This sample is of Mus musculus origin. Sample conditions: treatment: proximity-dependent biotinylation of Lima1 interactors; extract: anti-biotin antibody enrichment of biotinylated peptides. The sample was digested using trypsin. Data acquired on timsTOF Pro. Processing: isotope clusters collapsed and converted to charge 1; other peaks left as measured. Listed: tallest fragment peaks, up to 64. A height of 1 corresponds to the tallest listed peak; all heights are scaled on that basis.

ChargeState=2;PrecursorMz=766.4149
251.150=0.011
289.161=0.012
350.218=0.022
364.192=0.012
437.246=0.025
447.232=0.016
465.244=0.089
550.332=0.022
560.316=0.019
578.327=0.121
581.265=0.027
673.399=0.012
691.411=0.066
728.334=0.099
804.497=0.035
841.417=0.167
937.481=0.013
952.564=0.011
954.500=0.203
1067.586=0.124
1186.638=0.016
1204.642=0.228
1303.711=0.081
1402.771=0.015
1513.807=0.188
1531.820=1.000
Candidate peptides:
  EVVHLILFYENR [very strong, 99%]
Modified residues: none
Elemental formula: C72H110N18O19
Monoisotopic mass: 1530.8195 Da
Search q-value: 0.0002
Protein: MMS19 nucleotide excision repair protein homolog (Mms19, Q9D071)
Taxon: Mus musculus
Precursor neutral mass: 1530.815 Da
Residues whose order the peaks leave open: Y9-E10, N11-R12
Assignments: parent 1531.820 | y9 1204.642 | y7 954.500 | y6 841.417 | y8 1067.586 | b5 578.327 | y5 728.334 | b4 465.244 | y10 1303.711 | b6 691.411 | b7 804.497 | y4 581.265 | a4 437.246 | a5 550.332 | int. VHL 350.218 | b5-H2O 560.316 | b4-H2O 447.232 | y9-H2O 1186.638 | y11 1402.771 | y7-NH3 937.481 | y2 289.161 | b6-H2O 673.399 | int. HL 251.150